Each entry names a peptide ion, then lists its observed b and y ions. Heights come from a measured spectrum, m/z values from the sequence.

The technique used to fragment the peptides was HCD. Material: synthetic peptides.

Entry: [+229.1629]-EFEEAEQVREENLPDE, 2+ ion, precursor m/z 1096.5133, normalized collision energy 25
• 263.087 | 1.0 [y(2)]
• 359.213 | 14.0 [b(1)]
• 360.140 | 31.0 [y(3)]
• 473.224 | 5.0 [y(4)]
• 506.281 | 5.0 [b(2)]
• 587.267 | 2.0 [y(5)]
• 635.324 | 11.0 [b(3)]
• 674.341 | 4.0 [b(9)++]
• 738.862 | 5.0 [b(10)++]
• 764.366 | 11.0 [b(4)]
• 803.383 | 14.0 [b(11)++]
• 835.404 | 6.0 [b(5)]
• 860.405 | 18.0 [b(12)++]
• 916.947 | 64.0 [b(13)++]
• 964.446 | 9.0 [b(6)]
• 965.473 | 7.0 [b(14)++]
• 1001.453 | 6.0 [y(8)]
• 1022.987 | 100.0 [b(15)++]
• 1092.505 | 5.0 [b(7)]
• 1100.522 | 3.0 [y(9)]
• 1191.573 | 4.0 [b(8)]
• 1228.580 | 4.0 [y(10)]
• 1357.623 | 2.0 [y(11)]
• 1428.660 | 3.0 [y(12)]

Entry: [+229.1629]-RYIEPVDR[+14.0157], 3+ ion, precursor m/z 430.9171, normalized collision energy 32
• 189.135 | 91.0 [y(1)]
• 193.639 | 12.0 [b(1)++]
• 250.645 | 20.0 [y(4)++]
• 275.171 | 9.0 [b(2)++]
• 304.162 | 10.0 [y(2)]
• 331.713 | 6.0 [b(3)++]
• 386.271 | 3.0 [b(1)]
• 396.234 | 61.0 [b(4)++]
• 403.230 | 13.0 [y(3)]
• 444.761 | 21.0 [b(5)++]
• 494.295 | 12.0 [b(6)++]
• 500.283 | 100.0 [y(4)]
• 549.335 | 3.0 [b(2)]
• 551.808 | 95.0 [b(7)++]
• 629.325 | 14.0 [y(5)]
• 662.419 | 2.0 [b(3)]
• 742.409 | 4.0 [y(6)]
• 791.461 | 5.0 [b(4)]
• 905.473 | 4.0 [y(7)]

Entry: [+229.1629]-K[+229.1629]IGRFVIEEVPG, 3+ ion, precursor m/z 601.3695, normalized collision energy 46
• 173.092 | 100.0 [y(2)]
• 294.218 | 2.0 [b(1)++]
• 350.760 | 1.0 [b(2)++]
• 379.270 | 1.0 [b(3)++]
• 457.321 | 8.0 [b(4)++]
• 530.855 | 5.0 [b(5)++]
• 580.389 | 12.0 [b(6)++]
• 587.428 | 4.0 [b(1)]
• 636.931 | 9.0 [b(7)++]
• 701.453 | 18.0 [b(8)++]
• 765.974 | 6.0 [b(9)++]

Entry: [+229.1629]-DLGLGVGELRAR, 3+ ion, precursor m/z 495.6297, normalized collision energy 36
• 175.119 | 23.0 [y(1)]
• 201.632 | 2.0 [y(3)++]
• 246.156 | 9.0 [y(2)]
• 258.174 | 62.0 [y(4)++]
• 322.696 | 2.0 [y(5)++]
• 345.197 | 19.0 [b(1)]
• 351.206 | 10.0 [y(6)++]
• 400.741 | 6.0 [y(7)++]
• 402.257 | 2.0 [y(3)]
• 429.251 | 11.0 [y(8)++]
• 458.281 | 10.0 [b(2)]
• 485.793 | 5.0 [y(9)++]
• 514.304 | 16.0 [y(10)++]
• 515.303 | 67.0 [b(3)]
• 570.846 | 60.0 [y(11)++]
• 620.367 | 15.0 [b(10)++]
• 628.387 | 28.0 [b(4)]
• 644.384 | 4.0 [y(5)]
• 655.885 | 9.0 [b(11)++]
• 685.408 | 100.0 [b(5)]
• 701.405 | 21.0 [y(6)]
• 784.477 | 11.0 [b(6)]
• 800.474 | 2.0 [y(7)]
• 841.498 | 15.0 [b(7)]
• 857.495 | 8.0 [y(8)]
• 970.541 | 15.0 [b(8)]
• 1027.601 | 2.0 [y(10)]
• 1083.625 | 1.0 [b(9)]

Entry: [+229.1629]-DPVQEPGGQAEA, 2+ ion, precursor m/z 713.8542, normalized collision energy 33
• 219.098 | 3.0 [y(2)]
• 290.135 | 2.0 [y(3)]
• 345.197 | 48.0 [b(1)]
• 442.250 | 7.0 [b(2)]
• 541.318 | 36.0 [b(3)]
• 629.289 | 15.0 [y(7)]
• 669.377 | 51.0 [b(4)]
• 798.419 | 100.0 [b(5)]
• 952.494 | 6.0 [b(7)]
• 1009.515 | 9.0 [b(8)]
• 1137.574 | 8.0 [b(9)]
• 1208.611 | 3.0 [b(10)]

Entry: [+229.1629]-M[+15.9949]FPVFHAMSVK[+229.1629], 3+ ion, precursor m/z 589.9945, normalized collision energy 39
• 347.212 | 4.0 [y(4)++]
• 376.276 | 89.0 [y(1)]
• 377.206 | 17.0 [b(1)]
• 451.260 | 21.0 [y(6)++]
• 475.344 | 41.0 [y(2)]
• 502.765 | 15.0 [b(6)++]
• 524.274 | 48.0 [b(2)]
• 524.794 | 3.0 [y(7)++]
• 538.283 | 10.0 [b(7)++]
• 562.376 | 83.0 [y(3)]
• 621.327 | 5.0 [b(3)]
• 622.855 | 3.0 [y(9)++]
• 693.417 | 100.0 [y(4)]
• 720.395 | 48.0 [b(4)]
• 764.454 | 89.0 [y(5)]
• 867.464 | 54.0 [b(5)]
• 901.513 | 11.0 [y(6)]

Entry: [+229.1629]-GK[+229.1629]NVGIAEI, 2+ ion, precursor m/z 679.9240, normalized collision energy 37
• 132.102 | 2.0 [y(1)]
• 261.145 | 2.0 [y(2)]
• 287.192 | 2.0 [b(1)]
• 332.182 | 2.0 [y(3)]
• 429.284 | 21.0 [b(4)++]
• 457.795 | 100.0 [b(5)++]
• 514.337 | 84.0 [b(6)++]
• 549.855 | 71.0 [b(7)++]
• 601.356 | 3.0 [y(6)]
• 614.377 | 65.0 [b(8)++]
• 644.450 | 2.0 [b(2)]
• 758.492 | 5.0 [b(3)]
• 857.561 | 3.0 [b(4)]
• 914.582 | 8.0 [b(5)]
• 1027.666 | 4.0 [b(6)]
• 1098.703 | 2.0 [b(7)]

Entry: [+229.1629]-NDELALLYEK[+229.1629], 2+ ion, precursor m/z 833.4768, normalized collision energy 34
• 344.213 | 20.0 [b(1)]
• 376.276 | 100.0 [y(1)]
• 459.240 | 68.0 [b(2)]
• 505.318 | 48.0 [y(2)]
• 588.283 | 39.0 [b(3)]
• 668.382 | 50.0 [y(3)]
• 701.367 | 24.0 [b(4)]
• 772.404 | 45.0 [b(5)]
• 781.466 | 38.0 [y(4)]
• 885.488 | 52.0 [b(6)]
• 894.550 | 22.0 [y(5)]
• 965.587 | 21.0 [y(6)]
• 998.572 | 40.0 [b(7)]
• 1078.671 | 12.0 [y(7)]
• 1161.635 | 19.0 [b(8)]
• 1207.714 | 30.0 [y(8)]
• 1322.740 | 32.0 [y(9)]

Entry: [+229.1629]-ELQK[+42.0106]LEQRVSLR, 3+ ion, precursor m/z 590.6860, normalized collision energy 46
• 175.119 | 100.0 [y(1)]
• 288.203 | 11.0 [y(2)]
• 359.213 | 74.0 [b(1)]
• 375.235 | 30.0 [y(3)]
• 379.735 | 32.0 [y(6)++]
• 385.734 | 12.0 [b(4)++]
• 472.297 | 57.0 [b(2)]
• 474.303 | 33.0 [y(4)]
• 585.851 | 5.0 [y(9)++]
• 600.355 | 79.0 [b(3)]
• 648.877 | 10.0 [b(8)++]
• 649.881 | 6.0 [y(10)++]
• 698.411 | 11.0 [b(9)++]
• 706.423 | 11.0 [y(11)++]
• 741.927 | 4.0 [b(10)++]
• 758.463 | 4.0 [y(6)]
• 770.461 | 38.0 [b(4)]
• 883.545 | 7.0 [b(5)]
• 1012.588 | 6.0 [b(6)]